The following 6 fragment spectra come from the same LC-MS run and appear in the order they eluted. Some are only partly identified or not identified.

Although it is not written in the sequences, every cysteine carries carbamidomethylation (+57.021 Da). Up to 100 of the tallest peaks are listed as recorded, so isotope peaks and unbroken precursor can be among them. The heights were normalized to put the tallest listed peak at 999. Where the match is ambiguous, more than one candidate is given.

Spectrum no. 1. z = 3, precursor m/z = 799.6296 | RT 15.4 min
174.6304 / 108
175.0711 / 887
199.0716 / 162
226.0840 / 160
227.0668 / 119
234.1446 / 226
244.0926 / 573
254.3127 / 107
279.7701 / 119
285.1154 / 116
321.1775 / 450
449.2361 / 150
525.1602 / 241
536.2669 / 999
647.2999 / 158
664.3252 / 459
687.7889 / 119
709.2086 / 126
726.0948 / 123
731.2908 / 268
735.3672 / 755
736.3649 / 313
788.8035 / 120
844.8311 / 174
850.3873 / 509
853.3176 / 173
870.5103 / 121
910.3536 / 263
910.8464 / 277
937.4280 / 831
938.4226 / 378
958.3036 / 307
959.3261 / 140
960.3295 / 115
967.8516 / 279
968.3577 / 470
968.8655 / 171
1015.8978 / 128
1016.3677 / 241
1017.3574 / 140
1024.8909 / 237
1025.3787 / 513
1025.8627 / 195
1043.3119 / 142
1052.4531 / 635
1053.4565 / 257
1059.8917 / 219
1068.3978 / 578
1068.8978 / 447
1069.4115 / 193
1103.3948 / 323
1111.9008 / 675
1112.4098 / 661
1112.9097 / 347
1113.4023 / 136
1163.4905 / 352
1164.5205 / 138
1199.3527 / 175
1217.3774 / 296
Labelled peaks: 234.1446 = y2 +SK, 321.1775 = y3 +S, 449.2361 = y4 +Q, 536.2669 = y5 +S, 664.3252 = y6 +Q, 735.3672 = y7 +A, 850.3873 = y8 +D, 937.4280 = y9 +S, 1052.4531 = y10 +D, 731.2908 = y14²⁺, 788.8035 = y15²⁺ +D, 910.3536 = y17²⁺ +DQ, 967.8516 = y18²⁺ +D, 1024.8909 = y19²⁺ +N, 1068.3978 = y20²⁺ +S, 1111.9008 = y21²⁺ +S, 175.0711 = b2 +SS, 1217.3774 = b12, 647.2999 = y6-NH3, 1163.4905 = y11-NH3, 1016.3677 = y19-NH3²⁺, 1059.8917 = y20-NH3²⁺, 1103.3948 = y21-NH3²⁺, 244.0926 = b3-H2O, 1199.3527 = b12-H2O, 736.3649 = y7 13C, 968.3577 = y18²⁺ 13C, 968.8655 = y18²⁺ 13C2, 1053.4565 = y10 13C, 1068.8978 = y20²⁺ 13C, 1112.4098 = y21²⁺ 13C, 1112.9097 = y21²⁺ 13C2, 1113.4023 = y21²⁺ 13C3
Proposed peptides:
* SSSSNDDQDSGDQDSDAQSQSSK with a sodium ion in place of a proton (+21.982 Da); the site is not settled: 0.90

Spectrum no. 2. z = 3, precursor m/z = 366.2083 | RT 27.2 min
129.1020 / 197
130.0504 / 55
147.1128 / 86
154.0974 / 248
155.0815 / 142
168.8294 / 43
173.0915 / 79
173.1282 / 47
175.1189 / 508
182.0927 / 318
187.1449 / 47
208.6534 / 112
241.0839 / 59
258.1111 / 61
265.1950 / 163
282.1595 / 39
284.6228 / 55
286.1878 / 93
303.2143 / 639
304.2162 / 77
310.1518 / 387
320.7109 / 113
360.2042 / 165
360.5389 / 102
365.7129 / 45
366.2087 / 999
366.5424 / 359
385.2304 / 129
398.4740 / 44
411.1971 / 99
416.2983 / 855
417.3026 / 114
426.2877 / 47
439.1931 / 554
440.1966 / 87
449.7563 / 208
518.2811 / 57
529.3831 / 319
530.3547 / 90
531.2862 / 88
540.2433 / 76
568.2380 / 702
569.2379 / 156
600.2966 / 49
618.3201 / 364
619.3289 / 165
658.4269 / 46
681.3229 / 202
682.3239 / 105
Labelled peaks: 175.1189 = y1 +R, 303.2143 = y2 +K, 416.2983 = y3 +I, 208.6534 = y3²⁺, 529.3831 = y4 +L, 265.1950 = y4²⁺, 320.7109 = y5²⁺ +E(-18.01), 385.2304 = y6²⁺ +E, 568.2380 = b5, 681.3229 = b6 +L, 286.1878 = y2-NH3, 182.0927 = b2-H2O, 310.1518 = b3-H2O, 439.1931 = b4-H2O, 540.2433 = a5, 360.2042 = p-H2O³⁺, 366.2087 = p³⁺, 241.0839 = internal-EE(-18.01), 258.1111 = internal-QE, 304.2162 = y2 13C, 360.5389 = p-H2O³⁺ 13C, 366.5424 = p³⁺ 13C, 417.3026 = y3 13C, 440.1966 = b4-H2O 13C, 569.2379 = b5 13C, 682.3239 = b6 13C
Proposed peptides:
* QAQEE(-18.01)LIKR: 0.65
* QAQE(-18.01)ELIKR: 0.25
The peaks do not settle the modification site.

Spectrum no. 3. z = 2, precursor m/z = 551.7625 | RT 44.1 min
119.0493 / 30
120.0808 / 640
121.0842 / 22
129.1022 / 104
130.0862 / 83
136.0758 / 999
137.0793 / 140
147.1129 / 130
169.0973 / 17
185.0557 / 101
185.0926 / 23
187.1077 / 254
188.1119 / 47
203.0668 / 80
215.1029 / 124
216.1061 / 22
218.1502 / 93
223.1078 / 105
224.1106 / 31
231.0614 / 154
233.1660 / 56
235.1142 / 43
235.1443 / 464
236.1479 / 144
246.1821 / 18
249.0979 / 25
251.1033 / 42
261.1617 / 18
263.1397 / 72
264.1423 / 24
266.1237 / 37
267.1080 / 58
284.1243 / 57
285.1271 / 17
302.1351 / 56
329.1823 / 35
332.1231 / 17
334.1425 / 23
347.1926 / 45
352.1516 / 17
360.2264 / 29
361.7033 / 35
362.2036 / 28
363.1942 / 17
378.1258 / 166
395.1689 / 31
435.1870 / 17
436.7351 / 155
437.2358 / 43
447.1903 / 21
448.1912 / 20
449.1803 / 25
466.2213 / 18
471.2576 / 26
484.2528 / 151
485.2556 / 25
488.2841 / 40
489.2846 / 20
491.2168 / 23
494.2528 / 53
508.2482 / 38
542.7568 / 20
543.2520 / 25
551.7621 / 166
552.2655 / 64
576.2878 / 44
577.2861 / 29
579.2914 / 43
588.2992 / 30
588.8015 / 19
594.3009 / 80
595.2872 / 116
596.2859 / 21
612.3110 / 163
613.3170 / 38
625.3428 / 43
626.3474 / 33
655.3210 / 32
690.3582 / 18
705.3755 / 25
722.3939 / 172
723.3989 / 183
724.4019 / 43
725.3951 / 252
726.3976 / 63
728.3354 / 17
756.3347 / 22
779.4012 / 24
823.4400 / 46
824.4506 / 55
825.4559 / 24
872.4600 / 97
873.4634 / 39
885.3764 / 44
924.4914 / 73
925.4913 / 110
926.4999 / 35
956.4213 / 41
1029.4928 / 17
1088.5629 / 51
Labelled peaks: 147.1129 = y1 +K, 218.1502 = y2 +A, 347.1926 = y3 +E, 484.2528 = y4 +H, 612.3110 = y5 +Q, 725.3951 = y6 +L, 872.4600 = y7 +F, 436.7351 = y7²⁺, 494.2528 = y8²⁺ +D, 231.0614 = b2 +DD, 378.1258 = b3 +F, 491.2168 = b4 +L, 756.3347 = b6 +QH, 885.3764 = b7 +E, 956.4213 = b8 +A, 129.1022 = y1-H2O, 130.0862 = y1-NH3, 329.1823 = y3-H2O, 594.3009 = y5-H2O, 595.2872 = y5-NH3, 203.0668 = a2, 728.3354 = a6, 542.7568 = p-H2O²⁺, 543.2520 = p-NH3²⁺, 551.7621 = p²⁺, 395.1689 = internal-QHE, 508.2482 = internal-LQHE, 120.0808 = F immonium, 121.0842 = F immonium 13C, 437.2358 = y7²⁺ 13C, 485.2556 = y4 13C, 552.2655 = p²⁺ 13C, 596.2859 = y5-NH3 13C, 613.3170 = y5 13C, 726.3976 = y6 13C, 873.4634 = y7 13C
Proposed peptides:
* DDFLQHEAK: 0.99

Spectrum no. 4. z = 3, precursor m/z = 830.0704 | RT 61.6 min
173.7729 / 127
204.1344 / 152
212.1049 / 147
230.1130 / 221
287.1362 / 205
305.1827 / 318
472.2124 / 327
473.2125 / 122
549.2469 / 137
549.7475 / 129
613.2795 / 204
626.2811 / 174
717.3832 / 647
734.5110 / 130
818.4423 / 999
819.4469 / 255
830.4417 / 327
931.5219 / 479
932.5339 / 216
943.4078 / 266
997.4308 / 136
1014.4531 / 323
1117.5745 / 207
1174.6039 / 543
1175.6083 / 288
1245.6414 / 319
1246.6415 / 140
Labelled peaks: 204.1344 = y2 +GK, 305.1827 = y3 +T, 717.3832 = y7, 818.4423 = y8 +T, 931.5219 = y9 +I, 1117.5745 = y11 +GE, 1174.6039 = y12 +G, 1245.6414 = y13 +A, 230.1130 = b3 +ATG, 472.2124 = b5 +QN, 943.4078 = b10, 1014.4531 = b11 +A, 212.1049 = b3-H2O, 997.4308 = b11-NH3, 287.1362 = internal-TGQ, 473.2125 = b5 13C, 819.4469 = y8 13C, 1175.6083 = y12 13C, 1246.6415 = y13 13C
Proposed peptides:
* ATGQNPTTDGATQAGGEITGNLQTGK: 0.90

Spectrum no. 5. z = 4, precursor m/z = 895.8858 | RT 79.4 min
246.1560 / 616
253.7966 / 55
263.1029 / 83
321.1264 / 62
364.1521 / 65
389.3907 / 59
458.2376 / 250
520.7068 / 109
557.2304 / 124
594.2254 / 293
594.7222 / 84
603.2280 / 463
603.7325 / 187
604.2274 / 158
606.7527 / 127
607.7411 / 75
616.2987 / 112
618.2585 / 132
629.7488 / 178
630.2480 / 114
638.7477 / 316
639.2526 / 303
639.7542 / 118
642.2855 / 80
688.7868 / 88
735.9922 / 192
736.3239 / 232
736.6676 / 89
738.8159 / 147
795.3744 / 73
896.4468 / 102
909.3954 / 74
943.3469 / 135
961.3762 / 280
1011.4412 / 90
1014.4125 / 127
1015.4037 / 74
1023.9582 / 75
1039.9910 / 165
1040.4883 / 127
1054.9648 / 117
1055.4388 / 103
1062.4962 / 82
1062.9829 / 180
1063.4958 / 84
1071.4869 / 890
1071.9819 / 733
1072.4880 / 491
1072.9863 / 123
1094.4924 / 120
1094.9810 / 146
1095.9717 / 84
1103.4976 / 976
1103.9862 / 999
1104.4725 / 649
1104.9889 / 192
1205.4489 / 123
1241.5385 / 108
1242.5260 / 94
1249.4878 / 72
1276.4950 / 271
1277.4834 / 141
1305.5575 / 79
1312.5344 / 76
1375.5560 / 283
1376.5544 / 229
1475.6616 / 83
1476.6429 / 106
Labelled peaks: 246.1560 = y2 +AR, 458.2376 = y4 +PD, 616.2987 = y6 +GT, 1475.6616 = y15, 909.3954 = y18²⁺ +NDL, 1011.4412 = y20²⁺ +GF, 1054.9648 = y21²⁺ +S, 1103.4976 = y22²⁺ +P, 735.9922 = y22³⁺, 263.1029 = b2 +DF, 364.1521 = b3 +T, 961.3762 = b10, 1205.4489 = b12 +PM(+15.99), 603.2280 = b12²⁺, 1276.4950 = b13 +A, 638.7477 = b13²⁺, 1375.5560 = b14 +V, 1094.4924 = y22-H2O²⁺, 1094.9810 = y22-NH3²⁺, 943.3469 = b10-H2O, 520.7068 = b11-H2O²⁺, 594.2254 = b12-H2O²⁺, 629.7488 = b13-H2O²⁺, 594.7222 = b12-H2O²⁺ 13C, 603.7325 = b12²⁺ 13C, 630.2480 = b13-H2O²⁺ 13C, 639.2526 = b13²⁺ 13C, 639.7542 = b13²⁺ 13C2, 736.3239 = y22³⁺ 13C, 1376.5544 = b14 13C
Proposed peptides:
* DFTDSGHGSGPM(+15.99)AVPSGFNDLGLGSMM(+31.99)GGHGTPDAR: 0.20
* DFTDSGHGSGPM(+15.99)AVPSGFNDLGLGSM(+31.99)MGGHGTPDAR: 0.15
The peaks do not settle the modification site.

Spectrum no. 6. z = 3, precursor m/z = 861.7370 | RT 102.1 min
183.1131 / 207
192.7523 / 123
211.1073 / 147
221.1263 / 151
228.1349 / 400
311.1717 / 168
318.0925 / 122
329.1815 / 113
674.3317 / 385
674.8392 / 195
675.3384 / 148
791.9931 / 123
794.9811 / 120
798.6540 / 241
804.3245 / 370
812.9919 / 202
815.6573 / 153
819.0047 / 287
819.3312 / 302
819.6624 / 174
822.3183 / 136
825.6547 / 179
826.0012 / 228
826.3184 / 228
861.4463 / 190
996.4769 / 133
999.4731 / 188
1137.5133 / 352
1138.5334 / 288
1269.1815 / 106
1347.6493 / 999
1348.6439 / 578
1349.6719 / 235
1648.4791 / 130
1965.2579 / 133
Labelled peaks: 1137.5133 = y9, 1347.6493 = y11 +PL, 674.3317 = y11²⁺, 996.4769 = y17²⁺, 228.1349 = b2 +LN, 329.1815 = b3 +T, 211.1073 = b2-NH3, 311.1717 = b3-H2O, 318.0925 = internal-SDD, 674.8392 = y11²⁺ 13C, 675.3384 = y11²⁺ 13C2, 1348.6439 = y11 13C
Proposed peptides:
* LNTFDDVSDDLPLSQCYHLMAK with an M+1 precursor: 0.60

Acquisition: The study's record names Ramazzottius varieornatus and Hypsibius exemplaris. Sample conditions: material: storage cells; treatment: starved 48 h. The digesting enzyme was trypsin. Mass spectrometer: Orbitrap Exploris 480. Fragmentation method: HCD.